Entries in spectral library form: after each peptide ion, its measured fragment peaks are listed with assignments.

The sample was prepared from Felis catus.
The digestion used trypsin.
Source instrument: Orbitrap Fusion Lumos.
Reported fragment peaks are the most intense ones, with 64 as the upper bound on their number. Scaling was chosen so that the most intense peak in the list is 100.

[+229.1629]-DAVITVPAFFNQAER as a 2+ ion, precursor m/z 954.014
101.070 4 imm(Q)
103.008 3
110.071 8
117.778 4
119.217 4
120.080 7 imm(F)
121.553 4
122.202 3
136.074 5
136.745 4
136.847 5
141.102 6 int PA-CO
158.092 6 y1-NH3
169.096 7 int PA
175.118 27 y1
176.894 5
178.237 27
199.107 8
214.445 5
227.101 9
230.170 38 intact tag
248.180 15
269.664 6
273.212 12
283.314 5
298.139 8
316.165 7 int PAF
345.196 44 b1
352.227 8
376.275 12
388.238 18 a2
398.371 5
413.166 8
416.234 74 b2
451.519 8
487.307 24 a3
514.313 6
515.301 100 b3
600.277 7 y5-NH3
628.385 45 b4
644.210 6
685.402 9
711.422 31 b5-H2O
729.432 55 b5
810.489 23 b6-H2O
828.501 24 b6
829.503 24 b6 isotope
922.482 8
936.500 9
945.512 11
1062.499 9 y9-NH3
1079.523 62 y9
1080.526 99
1134.651 8
1178.589 10 y10
1179.595 28
1279.637 31 y11
1280.641 59
1293.547 8
1392.722 18 y12
1393.726 47
1492.796 16
1563.825 28
1750.892 32
Probability correct: 99%

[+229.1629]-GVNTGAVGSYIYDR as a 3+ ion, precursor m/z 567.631
101.071 12
102.055 20
110.071 14
120.080 42
136.075 33 imm(Y)
159.112 11
173.149 11
175.118 37 y1
178.239 15
230.170 57 intact tag
248.180 13
258.108 19
276.118 12
292.174 30
309.144 25
314.097 11
320.684 18
329.238 11
376.275 66
386.260 22 b2
400.275 31
430.283 9
431.290 12
442.320 11
449.763 12
453.208 18 y3
457.294 9
473.293 9
477.223 11
489.359 11
513.359 70
520.302 12
540.354 11
584.396 94
600.391 24
617.281 100
618.400 15
621.349 12
635.292 30
642.400 17
655.432 28
658.370 43 b5
671.396 17
687.420 12
701.414 22 a6
716.349 36
729.408 67 b6
770.459 70
774.393 11
802.446 10
803.383 48
815.475 10
816.384 15 y6
855.403 10 y7-H2O
873.409 60 y7
899.499 14
932.424 11
950.506 10
968.519 34
972.470 12 y8
977.510 10
986.535 16
1031.509 9
1047.451 11
Probability correct: 98%

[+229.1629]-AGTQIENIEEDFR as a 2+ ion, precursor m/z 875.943
110.071 8
120.080 7 imm(F)
136.075 7
148.194 6
148.202 7
148.211 6
148.219 10
148.228 17
148.246 25
148.255 16
148.263 8
148.272 7
148.280 5
148.287 4
151.505 5
152.112 4
157.299 4
158.092 5 y1-NH3
175.118 21 y1
186.152 5
198.790 5
214.567 4
230.159 6
230.169 60 intact tag
232.987 7
235.107 5
270.214 5
273.210 6 a1
294.168 5
301.242 7
305.160 7 y2-NH3
322.186 100 y2
329.236 7
348.962 6
358.227 9 b2
359.540 6
376.274 16
390.198 13
437.212 9 y3
481.737 7
503.285 7
559.337 12 a4
566.258 5 y4
587.331 17 b4
595.803 5
602.348 20
643.966 5
700.417 12 b5
707.910 5
751.334 15
788.427 11
829.458 14 b6
843.967 25
866.938 8 p-H2O++
867.431 9 p-NH3++
922.422 9 y7
943.500 16 b7
963.422 9
1185.635 8 b9
1429.690 28 b11
1521.703 9
1592.733 6
1593.735 26
1596.757 11
Probability correct: 99%

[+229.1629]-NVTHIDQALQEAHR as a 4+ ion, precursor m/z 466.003
101.070 10 imm(Q)
110.071 33 imm(H)
120.080 6
158.092 5 y1-NH3
175.118 44 y1
230.170 19 intact tag
244.092 7 int DQ
288.202 5
295.150 5 y2-NH3
311.656 5 y5-H2O++
312.148 7 y5-NH3++
312.177 13 y2
327.199 11
332.192 13 b4-H2O++
341.197 43 b4++
344.212 8 b1
345.197 8
376.275 15
383.214 29 y3
397.739 16 b5++
400.275 4
433.296 25
443.281 10 b2
454.752 4
455.252 100 b6++
458.280 5
463.765 47
473.327 8
480.265 8
487.307 5
494.243 6 y4-H2O
500.301 4
505.284 23
512.256 36 y4
518.781 5
519.282 90 b7++
526.318 9 b3-H2O
532.290 7
544.328 33 b3
545.795 6 b8-H2O++
546.380 7
554.800 58 b8++
586.411 6
615.333 5
622.304 7 y5-H2O
623.288 34 y5-NH3
640.315 38 y5
643.328 24
653.389 5 a4
681.386 25 b4
682.362 6
702.397 8
753.399 7 y6
756.411 7
772.396 6
772.477 5
773.397 16
773.476 8
775.405 8 b12++
775.483 6
776.483 6
794.470 6 b5
824.435 5 y7
909.496 7 b6
Probability correct: 99%

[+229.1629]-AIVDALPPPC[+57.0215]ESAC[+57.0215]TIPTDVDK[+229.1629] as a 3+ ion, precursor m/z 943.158
195.112 2 int PP
230.169 10 intact tag
244.074 2
258.090 2 int PC[+57.0215]
301.206 7 b1
314.134 2 int PTD
376.275 26 y1
386.295 2 a2
387.133 3 int PC[+57.0215]E
406.757 2
414.290 8 b2
424.200 2
452.195 4 int PPPC[+57.0215]
452.252 5 y6++
455.283 2
484.185 7 int PPC[+57.0215]E
490.228 2
491.301 10 y2
513.358 6 b3
553.205 2
553.244 2
571.217 2 int PPC[+57.0215]ES
581.237 13 int PPPC[+57.0215]E
590.369 13 y3
624.244 3
628.385 35 b4
642.254 3 int PPC[+57.0215]ESA
650.259 5
668.269 6 int PPPC[+57.0215]ES
671.427 3 a5
693.299 2
698.420 2
699.422 63 b5
705.396 8 y4
711.310 2
721.295 6
739.305 5
756.331 2
784.510 11 a6
794.312 3
794.495 2 b6-H2O
802.285 2
806.443 5 y5
808.328 3
811.503 3
812.505 100 b6
871.343 2
885.320 3
885.485 4 y6-H2O
891.364 9
899.337 2
902.492 2
903.496 90 y6
909.557 7 b7
954.542 2
959.954 6 y15++
982.372 8
1000.383 2
1008.481 4 y16++
1016.579 7 y7
1095.455 2
1113.466 2
1117.625 4 y8
1277.653 3 y9
Probability correct: 99%

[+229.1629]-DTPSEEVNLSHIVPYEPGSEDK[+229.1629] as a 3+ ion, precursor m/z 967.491
101.684 3
110.071 37 imm(H)
120.477 4
140.654 4
142.822 5
144.835 4
173.149 5
175.118 6
178.238 20
188.983 4
204.223 5
206.038 4
213.988 5
214.118 5 int VN
230.170 22 intact tag
245.122 5
259.092 6 int EE
265.341 6
320.561 5
338.108 5
338.182 7 int LSH
350.403 6
359.106 7
361.184 8
366.277 6
376.275 25 y1
444.711 8
476.619 6
491.301 8 y2
494.245 8
498.724 5
503.265 18
505.616 6
521.227 10
616.350 7
705.856 14
710.847 43 b11-H2O++
719.854 33 b11++
759.369 10 b5
762.397 12
764.399 7 y5
776.393 15 b12++
825.926 10 b13++
861.450 47 y6
888.409 29 b6
913.426 6
935.452 100
987.481 14 b7
1006.153 6
1070.115 6
1072.035 6
1101.521 21 b8
1214.615 15 b9
1250.608 66 y9
1282.690 6
1283.624 20 b10-H2O
1301.641 36 b10
1349.676 12 y10
Probability correct: 99%